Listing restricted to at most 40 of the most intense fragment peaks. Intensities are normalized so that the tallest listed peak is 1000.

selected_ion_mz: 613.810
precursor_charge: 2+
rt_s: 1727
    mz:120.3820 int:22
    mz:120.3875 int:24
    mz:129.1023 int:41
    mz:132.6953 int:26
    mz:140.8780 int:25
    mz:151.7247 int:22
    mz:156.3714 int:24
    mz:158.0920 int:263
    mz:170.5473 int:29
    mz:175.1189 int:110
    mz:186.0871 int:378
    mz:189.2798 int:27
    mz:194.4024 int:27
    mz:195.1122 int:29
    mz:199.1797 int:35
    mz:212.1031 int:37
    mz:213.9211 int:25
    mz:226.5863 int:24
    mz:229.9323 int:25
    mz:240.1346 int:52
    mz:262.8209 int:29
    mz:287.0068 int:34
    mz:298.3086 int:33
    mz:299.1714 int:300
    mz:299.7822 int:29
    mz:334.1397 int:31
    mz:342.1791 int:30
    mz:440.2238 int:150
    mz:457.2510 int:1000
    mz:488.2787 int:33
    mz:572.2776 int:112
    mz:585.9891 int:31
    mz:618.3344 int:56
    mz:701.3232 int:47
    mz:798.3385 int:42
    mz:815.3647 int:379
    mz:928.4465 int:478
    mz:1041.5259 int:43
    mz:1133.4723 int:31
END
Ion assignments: 158.0920 is a2 | 175.1189 is y1 | 186.0871 is b2 | 212.1031 is int PN | 299.1714 is b3 | 440.2238 is y4-NH3 | 457.2510 is y4 | 572.2776 is y5 | 701.3232 is y6 | 798.3385 is y7-NH3 | 815.3647 is y7 | 928.4465 is y8 | 1041.5259 is y9
Suggested sequence: NAIINEDPNAR
ID confidence: secure, 99%
Modified residues: none | Chemical formula: C50H83N17O19 | Intensity explained: 81% | Bonds covered: 7 of 10 | Protein's organism: Homo sapiens | Precursor neutral mass: 1225.605 Da | Specificity: one end was not made by the enzyme

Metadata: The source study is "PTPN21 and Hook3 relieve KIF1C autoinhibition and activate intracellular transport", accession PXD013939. The sample analysed here came from Homo sapiens. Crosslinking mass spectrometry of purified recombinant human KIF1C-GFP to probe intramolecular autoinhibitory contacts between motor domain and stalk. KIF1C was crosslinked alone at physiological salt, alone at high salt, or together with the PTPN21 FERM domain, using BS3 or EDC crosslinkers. Recorded for this sample: material: purified recombinant KIF1C-GFP with PTPN21 FERM domain; treatment: PTPN21 FERM domain; salt: 150 mM NaCl. Proteolytic enzyme: trypsin. Source instrument: Orbitrap Fusion.